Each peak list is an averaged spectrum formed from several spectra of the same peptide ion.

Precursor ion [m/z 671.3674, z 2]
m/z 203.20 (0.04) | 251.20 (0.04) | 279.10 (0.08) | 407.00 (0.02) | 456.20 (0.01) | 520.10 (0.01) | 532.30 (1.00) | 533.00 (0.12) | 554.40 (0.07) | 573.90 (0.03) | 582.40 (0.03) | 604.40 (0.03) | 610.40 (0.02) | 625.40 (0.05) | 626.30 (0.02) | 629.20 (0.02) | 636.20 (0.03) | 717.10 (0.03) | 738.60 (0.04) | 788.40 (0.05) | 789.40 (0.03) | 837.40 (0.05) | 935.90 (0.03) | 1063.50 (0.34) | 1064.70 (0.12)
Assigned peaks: 251.20 (a2) | 279.10 (b2) | 532.30 (y9 2+) | 554.40 (y4) | 604.40 (b5) | 625.40 (y5) | 626.30 (y5 iso1) | 738.60 (y6) | 788.40 (b7) | 837.40 (y7) | 1063.50 (y9) | 1064.70 (y9 iso1)
Shortlist: {"FMPEVIAFLFK": "99%"}
Elemental formula: C68H100N12O14S
Monoisotopic mass: 1340.7203 Da
Explained intensity: 82%
From protein: 1,3-beta-glucan synthase component bgs4 (bgs4, O74475)
Protein positions: 384-394
Organism: Schizosaccharomyces pombe
Stretches of unproven order: F1-M2, P3-E4, F8-K11

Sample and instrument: Sample source (organism): Schizosaccharomyces pombe. Fragmentation by CID. MS2 resolution: low (0.5 m/z tolerance).